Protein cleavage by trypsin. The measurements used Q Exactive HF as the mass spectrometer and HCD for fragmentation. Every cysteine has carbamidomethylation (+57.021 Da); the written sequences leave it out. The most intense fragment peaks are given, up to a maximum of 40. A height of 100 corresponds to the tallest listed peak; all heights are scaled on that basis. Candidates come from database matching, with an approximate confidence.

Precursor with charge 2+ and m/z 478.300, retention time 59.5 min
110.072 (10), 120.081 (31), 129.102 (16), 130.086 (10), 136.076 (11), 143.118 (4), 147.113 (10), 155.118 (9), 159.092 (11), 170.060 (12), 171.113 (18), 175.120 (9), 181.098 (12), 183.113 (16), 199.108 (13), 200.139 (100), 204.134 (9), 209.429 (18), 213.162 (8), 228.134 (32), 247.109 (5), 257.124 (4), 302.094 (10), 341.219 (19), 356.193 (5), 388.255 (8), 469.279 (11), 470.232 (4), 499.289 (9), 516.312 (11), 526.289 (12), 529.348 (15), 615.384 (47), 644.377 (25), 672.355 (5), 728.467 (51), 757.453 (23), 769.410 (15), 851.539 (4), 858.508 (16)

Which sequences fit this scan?
NLIVQQIK (prob. 0.99)

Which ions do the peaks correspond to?
129.102 -> y1-H2O, 130.086 -> y1-NH3, 147.113 -> y1, 200.139 -> a2, 228.134 -> b2, 257.124 -> int QQ, 341.219 -> b3, 356.193 -> int VQQ, 388.255 -> y3, 469.279 -> int IVQQ, 499.289 -> y4-NH3, 516.312 -> y4, 615.384 -> y5, 728.467 -> y6

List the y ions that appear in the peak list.
y1, y3, y4, y5 and y6.

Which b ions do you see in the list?
b2 and b3.

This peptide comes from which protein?
Glycine--tRNA ligase beta subunit (glyS, A0A3S6QPF7, Liquorilactobacillus hordei), residues 220 to 227.

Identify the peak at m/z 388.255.
The signal at m/z 388.255 is annotated y3: the last 3 residues (QIK), charge 1+.